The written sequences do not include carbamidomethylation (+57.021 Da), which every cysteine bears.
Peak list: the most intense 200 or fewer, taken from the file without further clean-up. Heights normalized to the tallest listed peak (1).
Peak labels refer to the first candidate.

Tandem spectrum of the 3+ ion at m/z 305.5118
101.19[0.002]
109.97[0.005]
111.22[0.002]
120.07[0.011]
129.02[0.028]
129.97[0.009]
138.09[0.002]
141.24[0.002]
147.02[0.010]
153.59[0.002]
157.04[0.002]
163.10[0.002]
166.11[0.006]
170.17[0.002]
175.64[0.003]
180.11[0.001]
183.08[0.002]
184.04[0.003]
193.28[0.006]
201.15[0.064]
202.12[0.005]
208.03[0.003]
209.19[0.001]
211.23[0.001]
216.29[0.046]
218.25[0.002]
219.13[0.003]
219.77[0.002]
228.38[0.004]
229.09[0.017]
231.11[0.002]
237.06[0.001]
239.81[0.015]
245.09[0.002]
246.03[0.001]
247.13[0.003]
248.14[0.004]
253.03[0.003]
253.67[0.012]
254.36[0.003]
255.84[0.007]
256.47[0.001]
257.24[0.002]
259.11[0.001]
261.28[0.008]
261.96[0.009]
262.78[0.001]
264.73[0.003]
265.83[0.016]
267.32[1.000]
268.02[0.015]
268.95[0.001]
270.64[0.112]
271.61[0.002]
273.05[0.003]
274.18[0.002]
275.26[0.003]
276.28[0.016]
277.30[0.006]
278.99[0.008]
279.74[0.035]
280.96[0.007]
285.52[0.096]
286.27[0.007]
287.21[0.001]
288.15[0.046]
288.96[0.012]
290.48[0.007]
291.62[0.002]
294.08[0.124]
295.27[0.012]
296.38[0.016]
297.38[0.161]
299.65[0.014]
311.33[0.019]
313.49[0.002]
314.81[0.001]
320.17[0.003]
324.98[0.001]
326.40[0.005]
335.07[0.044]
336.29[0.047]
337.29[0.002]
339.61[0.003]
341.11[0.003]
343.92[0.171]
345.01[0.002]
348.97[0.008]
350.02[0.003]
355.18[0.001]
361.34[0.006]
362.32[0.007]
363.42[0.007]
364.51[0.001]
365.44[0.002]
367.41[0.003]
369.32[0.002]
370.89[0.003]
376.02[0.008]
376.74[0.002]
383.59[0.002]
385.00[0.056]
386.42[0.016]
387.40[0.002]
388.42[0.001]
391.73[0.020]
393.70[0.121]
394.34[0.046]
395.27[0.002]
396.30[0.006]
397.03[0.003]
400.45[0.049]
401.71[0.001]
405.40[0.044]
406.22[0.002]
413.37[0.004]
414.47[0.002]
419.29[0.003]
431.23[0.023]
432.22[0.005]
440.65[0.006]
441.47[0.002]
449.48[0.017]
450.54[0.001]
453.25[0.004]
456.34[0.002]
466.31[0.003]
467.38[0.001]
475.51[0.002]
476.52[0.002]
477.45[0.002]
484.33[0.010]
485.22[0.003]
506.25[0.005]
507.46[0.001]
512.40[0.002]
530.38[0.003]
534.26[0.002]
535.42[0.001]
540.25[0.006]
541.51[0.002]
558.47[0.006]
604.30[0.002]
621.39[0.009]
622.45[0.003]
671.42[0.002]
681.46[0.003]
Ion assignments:
294.08 y2 +FK
431.23 y3 +H
216.29 y3++
343.92 y5++ +RV
400.45 y6++ +L
267.32 y6+++
129.02 y1-H2O
201.15 a2
432.22 y3 M+1
Call: DLRVHFK
Assignment confidence: 0.99
PTMs: none
Formula: C42H67N13O10
Error: +0.2 ppm
Matched intensity: 52%
Backbone bonds with an ion: 4 of 6
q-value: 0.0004
Precursor neutral mass: 913.514 Da

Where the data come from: This sample is of Oryza sativa origin. Recorded for this sample: material: undifferentiated cultured cells; extract: tryptic digest. Digestion of the proteins employed trypsin. MS used: LTQ Orbitrap. The fragment scans are low resolution (about ±0.5 m/z).